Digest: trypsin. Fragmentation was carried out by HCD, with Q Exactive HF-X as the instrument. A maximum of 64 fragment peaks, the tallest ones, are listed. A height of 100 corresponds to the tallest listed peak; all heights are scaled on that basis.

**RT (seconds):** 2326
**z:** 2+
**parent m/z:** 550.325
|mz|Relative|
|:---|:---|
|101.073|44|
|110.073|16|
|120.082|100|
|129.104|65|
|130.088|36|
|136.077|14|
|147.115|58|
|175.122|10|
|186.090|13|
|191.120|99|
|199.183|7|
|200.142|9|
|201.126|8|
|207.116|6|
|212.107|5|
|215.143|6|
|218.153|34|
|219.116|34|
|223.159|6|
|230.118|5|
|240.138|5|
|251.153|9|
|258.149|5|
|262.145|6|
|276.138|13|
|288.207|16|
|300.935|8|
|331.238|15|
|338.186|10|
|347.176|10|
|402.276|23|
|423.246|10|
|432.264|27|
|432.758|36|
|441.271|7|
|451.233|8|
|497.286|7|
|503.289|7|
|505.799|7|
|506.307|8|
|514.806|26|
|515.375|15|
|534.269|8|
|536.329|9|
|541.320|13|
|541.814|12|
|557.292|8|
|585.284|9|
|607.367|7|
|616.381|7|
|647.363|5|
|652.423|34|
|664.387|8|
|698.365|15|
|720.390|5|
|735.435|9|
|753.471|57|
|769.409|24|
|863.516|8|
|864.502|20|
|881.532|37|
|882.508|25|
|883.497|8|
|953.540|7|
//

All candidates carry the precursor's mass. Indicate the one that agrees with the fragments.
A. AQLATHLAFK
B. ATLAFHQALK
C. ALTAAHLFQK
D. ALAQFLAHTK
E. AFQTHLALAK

Answer: E

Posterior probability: 99%
Interpreted peaks:
* 147.115 = y1+
* 218.153 = y2+
* 331.238 = y3+
* 402.276 = y4+
* 652.423 = y6+
* 753.471 = y7+
* 881.532 = y8+
* 441.271 = y8++
* 514.806 = y9++
* 219.116 = b2+
* 347.176 = b3+
* 585.284 = b5+
* 698.365 = b6+
* 769.409 = b7+
* 953.540 = b9+
* 129.104 = y1-H2O+
* 130.088 = y1-NH3+
* 200.142 = y2-H2O+
* 201.126 = y2-NH3+
* 863.516 = y8-H2O+
* 864.502 = y8-NH3+
* 432.264 = y8-H2O++
* 432.758 = y8-NH3++
* 505.799 = y9-H2O++
* 191.120 = a2+
* 557.292 = a5+
* 541.320 = precursor-H2O++
* 541.814 = precursor-NH3++
* 212.107 = internal QT-H2O
* 223.159 = internal HL-CO
* 230.118 = internal QT
* 251.153 = internal HL
* 276.138 = internal FQ
* 101.073 = Imm-Q
* 110.073 = Imm-H
* 120.082 = Imm-F